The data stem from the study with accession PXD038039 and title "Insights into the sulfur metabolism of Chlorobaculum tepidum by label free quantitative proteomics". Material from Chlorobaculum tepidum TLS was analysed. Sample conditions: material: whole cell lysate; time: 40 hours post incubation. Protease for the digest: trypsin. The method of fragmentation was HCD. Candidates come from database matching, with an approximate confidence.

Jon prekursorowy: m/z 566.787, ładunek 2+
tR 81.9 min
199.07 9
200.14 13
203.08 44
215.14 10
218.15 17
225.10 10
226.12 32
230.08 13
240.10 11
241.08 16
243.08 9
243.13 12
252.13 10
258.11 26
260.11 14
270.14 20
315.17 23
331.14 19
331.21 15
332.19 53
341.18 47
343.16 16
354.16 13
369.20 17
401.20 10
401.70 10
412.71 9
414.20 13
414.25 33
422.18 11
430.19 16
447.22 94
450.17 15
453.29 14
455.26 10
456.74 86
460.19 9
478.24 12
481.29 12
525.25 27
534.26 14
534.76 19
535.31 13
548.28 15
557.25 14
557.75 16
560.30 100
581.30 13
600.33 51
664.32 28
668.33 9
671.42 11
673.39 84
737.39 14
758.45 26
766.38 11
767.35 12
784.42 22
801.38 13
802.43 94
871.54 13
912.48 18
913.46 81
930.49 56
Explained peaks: y(2) +AK 218.15, y(3) +N 332.19, y(4) +D 447.22, y(5) +L 560.30, y(6) +L 673.39, y(7) +E 802.43, y(8) +Q 930.49, b(2) +AM 203.08, b(3) +Q 331.14, b(4) +E 460.19, b(7) +LLD 801.38, y(2)-H2O 200.14, y(3)-NH3 315.17, y(4)-NH3 430.19, y(7)-H2O 784.42, y(8)-H2O 912.48, y(8)-NH3 913.46, y(8)-H2O(2+) 456.74, internal-EL-CO 215.14, internal-DN 230.08, internal-QE-H2O 240.10, internal-EL 243.13, internal-QE 258.11, internal-MQ 260.11, internal-LDN 343.16, internal-LDNA 414.20
Likeliest peptide: AMQELLDNAK, very high
Molecular formula: C47H81N13O17S
Monoisotopic mass: 1131.5594 Da
Matched intensity: 60%
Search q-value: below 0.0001
From protein: Lipoprotein, putative (CT0711, Q8KEH8)
Neutral mass: 1131.559 Da
Order not shown by the fragments: A1-M2, A9-K10